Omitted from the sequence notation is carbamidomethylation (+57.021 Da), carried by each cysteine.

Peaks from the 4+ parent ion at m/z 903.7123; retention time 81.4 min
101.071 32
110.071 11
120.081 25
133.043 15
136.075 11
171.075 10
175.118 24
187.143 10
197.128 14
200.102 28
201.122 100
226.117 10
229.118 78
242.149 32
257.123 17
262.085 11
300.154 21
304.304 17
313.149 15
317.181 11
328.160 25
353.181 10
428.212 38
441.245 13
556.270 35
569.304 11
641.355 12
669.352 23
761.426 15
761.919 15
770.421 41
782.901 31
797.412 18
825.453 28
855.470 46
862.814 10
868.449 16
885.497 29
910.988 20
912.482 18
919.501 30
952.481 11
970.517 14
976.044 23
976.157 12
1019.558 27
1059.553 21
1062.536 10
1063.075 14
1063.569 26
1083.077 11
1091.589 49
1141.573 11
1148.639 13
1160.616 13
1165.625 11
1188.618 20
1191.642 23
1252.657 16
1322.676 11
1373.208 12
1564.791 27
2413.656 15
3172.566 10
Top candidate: DIAQQLQATCTSLGSSIQGLPTNVKDQVQQARR
Assignment confidence: very likely, 90%
Modifications: only the fixed ones | Formula: C149H255N49O53S | Precursor error: -7.9 ppm | Bonds covered: 17 of 32 | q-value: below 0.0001 | Protein: Perilipin-3 (PLIN3, O60664) | Taxon: Homo sapiens | Observed mass: 3610.820 Da | Residues whose order the peaks leave open: D1-I2, T9-T11, S12-L13, G19-L20, P21-D26, Q27-R32
Identified fragments:
  175.118 y1 +R
  885.497 y7
  770.421 y13^2+
  855.470 y15^2+ +GL
  919.501 y16^2+ +Q
  976.044 y17^2+ +I
  1019.558 y18^2+ +S
  1063.075 y19^2+ +S
  1091.589 y20^2+ +G
  1191.642 y22^2+ +SL
  229.118 b2 +DI
  300.154 b3 +A
  428.212 b4 +Q
  556.270 b5 +Q
  669.352 b6 +L
  797.412 b7 +Q
  868.449 b8 +A
  910.988 y16-17^2+
  1083.077 y20-17^2+
  201.122 a2
  641.355 a6
  200.102 int(AQ)
  242.149 int(QL)
  257.123 int(QQ)
  262.085 int(TC)
  313.149 int(PTN)
  328.160 int(AQQ)
  441.245 int(IAQQ)
  101.071 immonium Q
  133.043 immonium C(cam)
  1063.569 y19^2+ 13C

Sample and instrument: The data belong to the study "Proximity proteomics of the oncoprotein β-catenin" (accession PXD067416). The sample was prepared from Homo sapiens. Sample conditions: strain: HEK293T; material: cells, streptavidin pull-down of biotinylated proteins; treatment: biotin; dose: 500 µM biotin; time: 3 h biotin labelling; medium: DMEM with 10% fetal bovine serum. The protease used was trypsin. Fragmentation was carried out by HCD, with LTQ Orbitrap Velos as the instrument.